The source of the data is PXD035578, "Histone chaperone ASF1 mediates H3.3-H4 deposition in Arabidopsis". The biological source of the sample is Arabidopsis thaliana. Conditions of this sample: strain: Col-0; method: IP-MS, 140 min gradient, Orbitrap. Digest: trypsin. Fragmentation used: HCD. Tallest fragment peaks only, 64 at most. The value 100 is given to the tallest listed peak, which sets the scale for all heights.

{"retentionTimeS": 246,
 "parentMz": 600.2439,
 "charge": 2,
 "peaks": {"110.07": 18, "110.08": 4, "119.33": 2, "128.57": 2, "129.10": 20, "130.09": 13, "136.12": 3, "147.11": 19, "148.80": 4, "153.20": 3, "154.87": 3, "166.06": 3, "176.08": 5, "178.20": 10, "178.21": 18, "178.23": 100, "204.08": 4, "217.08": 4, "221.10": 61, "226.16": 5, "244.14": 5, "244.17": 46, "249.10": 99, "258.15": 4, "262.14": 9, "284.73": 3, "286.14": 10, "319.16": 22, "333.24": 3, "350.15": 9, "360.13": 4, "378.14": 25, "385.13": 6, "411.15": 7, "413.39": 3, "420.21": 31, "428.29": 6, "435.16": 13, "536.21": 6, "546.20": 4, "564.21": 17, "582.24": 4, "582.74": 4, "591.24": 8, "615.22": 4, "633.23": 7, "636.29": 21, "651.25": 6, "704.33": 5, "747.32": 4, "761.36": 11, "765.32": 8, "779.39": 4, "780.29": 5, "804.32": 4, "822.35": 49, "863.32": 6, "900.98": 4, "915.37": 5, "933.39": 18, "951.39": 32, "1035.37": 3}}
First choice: [Gln->pyro-Glu]-QHEGESETGDK - 99%
Modified residues: cyclisation to pyroglutamate on the N-terminus; Bonds covered: 9 of 10; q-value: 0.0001
Matched peaks: 110.07 (imm(H)) | 129.10 (y1-H2O) | 130.09 (y1-NH3) | 147.11 (y1) | 217.08 (int. ES) | 221.10 (a2) | 249.10 (b2) | 262.14 (y2) | 319.16 (y3) | 350.15 (a3) | 360.13 (b3-H2O) | 378.14 (b3) | 420.21 (y4) | 435.16 (b4) | 536.21 (a5) | 564.21 (b5) | 591.24 (parent-H2O^2) | 633.23 (b6-H2O) | 636.29 (y6) | 651.25 (b6) | 747.32 (y7-H2O) | 765.32 (y7) | 780.29 (b7) | 822.35 (y8) | 863.32 (b8-H2O) | 933.39 (y9-H2O) | 951.39 (y9) | 1035.37 (b10-H2O)